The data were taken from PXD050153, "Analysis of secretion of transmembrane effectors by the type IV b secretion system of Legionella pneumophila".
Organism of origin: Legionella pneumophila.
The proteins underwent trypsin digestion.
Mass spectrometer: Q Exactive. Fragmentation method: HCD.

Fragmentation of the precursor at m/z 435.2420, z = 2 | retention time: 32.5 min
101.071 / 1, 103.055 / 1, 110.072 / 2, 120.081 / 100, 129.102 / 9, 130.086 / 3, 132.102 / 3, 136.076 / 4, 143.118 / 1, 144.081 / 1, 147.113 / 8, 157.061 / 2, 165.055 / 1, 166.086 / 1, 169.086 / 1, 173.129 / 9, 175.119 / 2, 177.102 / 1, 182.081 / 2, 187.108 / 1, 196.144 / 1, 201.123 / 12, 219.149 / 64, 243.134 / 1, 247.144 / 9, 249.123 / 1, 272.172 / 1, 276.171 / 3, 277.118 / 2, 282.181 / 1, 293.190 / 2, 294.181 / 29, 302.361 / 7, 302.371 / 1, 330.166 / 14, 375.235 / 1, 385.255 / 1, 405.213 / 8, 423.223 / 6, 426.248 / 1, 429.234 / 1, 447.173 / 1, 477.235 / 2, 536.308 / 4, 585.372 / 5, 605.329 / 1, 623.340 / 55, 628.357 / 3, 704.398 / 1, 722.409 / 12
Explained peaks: 147.113 = y1, 294.181 = y2, 423.223 = y3, 536.308 = y4, 623.340 = y5, 722.409 = y6, 247.144 = b2, 129.102 = y1-H2O, 130.086 = y1-NH3, 276.171 = y2-H2O, 405.213 = y3-H2O, 605.329 = y5-H2O, 704.398 = y6-H2O, 219.149 = a2, 173.129 = internal SL-CO, 187.108 = internal VS, 201.123 = internal SL, 243.134 = internal LE, 249.123 = internal EF-CO, 277.118 = internal EF, 330.166 = internal SLE, 429.234 = internal VSLE, 477.235 = internal SLEF, 120.081 = immonium F
Ranking:
1. FVSLEFK, 0.99
Formula: C43H64N8O11; Precursor error: -0.0 ppm; Intensity explained: 87%; Bonds covered: 6 of 6; Neutral mass: 868.469 Da; Order not shown by the fragments: none